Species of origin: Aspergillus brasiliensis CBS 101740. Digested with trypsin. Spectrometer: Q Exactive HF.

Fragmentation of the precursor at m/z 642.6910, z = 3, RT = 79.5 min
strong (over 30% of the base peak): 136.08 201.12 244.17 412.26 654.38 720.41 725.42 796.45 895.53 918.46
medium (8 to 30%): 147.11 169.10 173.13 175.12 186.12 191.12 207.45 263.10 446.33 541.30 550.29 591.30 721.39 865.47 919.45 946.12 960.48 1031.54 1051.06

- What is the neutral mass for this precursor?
  Computed: 1925.051 Da. Method: (m/z − 1.00728) × 3.

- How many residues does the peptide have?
  The peptide is 18 residues long.

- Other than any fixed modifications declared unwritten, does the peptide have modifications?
  No, there is none to report.

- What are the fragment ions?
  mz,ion
147.11,y1 +K
244.17,y2 +P
412.26,y4 +PA
541.30,y5 +E
654.38,y6 +L
725.42,y7 +A
796.45,y8 +A
895.53,y9 +V
918.46,b8
1031.54,b9 +I
169.10,internal PA
263.10,internal FD

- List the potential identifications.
  LKDVFDEAIVAALEPAPK
Probability: 0.99